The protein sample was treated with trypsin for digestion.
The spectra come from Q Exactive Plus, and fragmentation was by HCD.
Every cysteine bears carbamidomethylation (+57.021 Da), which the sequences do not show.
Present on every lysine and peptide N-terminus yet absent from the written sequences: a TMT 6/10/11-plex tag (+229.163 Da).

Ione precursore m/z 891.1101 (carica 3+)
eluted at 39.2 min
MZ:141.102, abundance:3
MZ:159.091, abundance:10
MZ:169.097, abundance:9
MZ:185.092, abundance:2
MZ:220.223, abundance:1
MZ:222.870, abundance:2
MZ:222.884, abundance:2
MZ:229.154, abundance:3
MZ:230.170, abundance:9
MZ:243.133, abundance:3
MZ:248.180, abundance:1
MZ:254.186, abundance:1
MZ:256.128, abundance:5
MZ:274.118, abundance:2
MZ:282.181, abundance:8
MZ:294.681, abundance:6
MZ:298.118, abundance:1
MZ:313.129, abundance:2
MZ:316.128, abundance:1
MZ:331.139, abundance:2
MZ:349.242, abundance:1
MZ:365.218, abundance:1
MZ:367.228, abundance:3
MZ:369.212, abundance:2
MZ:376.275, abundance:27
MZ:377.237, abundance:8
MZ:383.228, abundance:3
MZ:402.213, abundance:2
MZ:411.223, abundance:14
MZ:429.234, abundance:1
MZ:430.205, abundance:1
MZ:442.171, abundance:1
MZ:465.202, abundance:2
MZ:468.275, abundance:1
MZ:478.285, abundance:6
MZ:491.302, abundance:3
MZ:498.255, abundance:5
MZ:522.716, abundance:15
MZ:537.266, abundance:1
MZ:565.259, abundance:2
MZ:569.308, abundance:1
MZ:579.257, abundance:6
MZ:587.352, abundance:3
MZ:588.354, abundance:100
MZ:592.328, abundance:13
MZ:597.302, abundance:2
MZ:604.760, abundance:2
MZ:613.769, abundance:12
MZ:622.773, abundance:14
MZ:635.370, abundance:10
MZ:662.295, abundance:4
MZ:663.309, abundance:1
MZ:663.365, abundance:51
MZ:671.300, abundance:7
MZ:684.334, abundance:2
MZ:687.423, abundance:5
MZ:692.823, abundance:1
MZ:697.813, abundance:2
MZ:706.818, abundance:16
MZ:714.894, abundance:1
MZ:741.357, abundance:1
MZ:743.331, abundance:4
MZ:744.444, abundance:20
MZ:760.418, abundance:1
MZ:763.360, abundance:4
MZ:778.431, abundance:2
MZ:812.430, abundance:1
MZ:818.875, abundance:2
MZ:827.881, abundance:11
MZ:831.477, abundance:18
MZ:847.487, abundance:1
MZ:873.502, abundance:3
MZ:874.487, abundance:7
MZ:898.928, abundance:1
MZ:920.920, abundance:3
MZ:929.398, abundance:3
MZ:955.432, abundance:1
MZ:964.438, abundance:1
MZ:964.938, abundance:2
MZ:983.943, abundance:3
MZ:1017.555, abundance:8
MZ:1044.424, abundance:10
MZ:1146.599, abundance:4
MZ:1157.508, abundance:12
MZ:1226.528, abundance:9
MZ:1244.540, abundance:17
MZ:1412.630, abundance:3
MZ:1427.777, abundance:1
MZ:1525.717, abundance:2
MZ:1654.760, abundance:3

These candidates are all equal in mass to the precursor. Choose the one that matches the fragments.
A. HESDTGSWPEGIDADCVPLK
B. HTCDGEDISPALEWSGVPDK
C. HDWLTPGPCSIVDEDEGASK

B, sequence HTCDGEDISPALEWSGVPDK.

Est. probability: 99%
Identified fragments: {"376.275": "y1", "491.302": "y2", "588.354": "y3", "294.681": "y3^2+", "687.423": "y4", "744.444": "y5", "831.477": "y6", "1017.555": "y7", "1146.599": "y8", "1427.777": "y11", "367.228": "b1", "468.275": "b2", "743.331": "b4", "929.398": "b6", "465.202": "b6^2+", "1044.424": "b7", "522.716": "b7^2+", "1157.508": "b8", "579.257": "b8^2+", "1244.540": "b9", "622.773": "b9^2+", "671.300": "b10^2+", "1412.630": "b11", "706.818": "b11^2+", "1525.717": "b12", "763.360": "b12^2+", "1654.760": "b13", "827.881": "b13^2+", "920.920": "b14^2+", "964.438": "b15^2+", "1226.528": "b9-18", "613.769": "b9-18^2+", "662.295": "b10-18^2+", "697.813": "b11-18^2+", "818.875": "b13-18^2+", "955.432": "b15-18^2+", "983.943": "b16-18^2+", "141.102": "PA-28 internal", "169.097": "PA internal", "185.092": "SP internal", "243.133": "LE internal", "256.128": "SPA internal", "274.118": "WS internal", "282.181": "PAL internal", "298.118": "EW-18 internal", "313.129": "WSG-18 internal", "316.128": "EW internal", "331.139": "WSG internal", "369.212": "ISPA internal", "411.223": "PALE internal", "430.205": "WSGV internal", "597.302": "PALEW internal", "684.334": "PALEWS internal", "159.091": "imm(W)", "230.170": "cleaved tag", "964.938": "b15^2+ M+1"}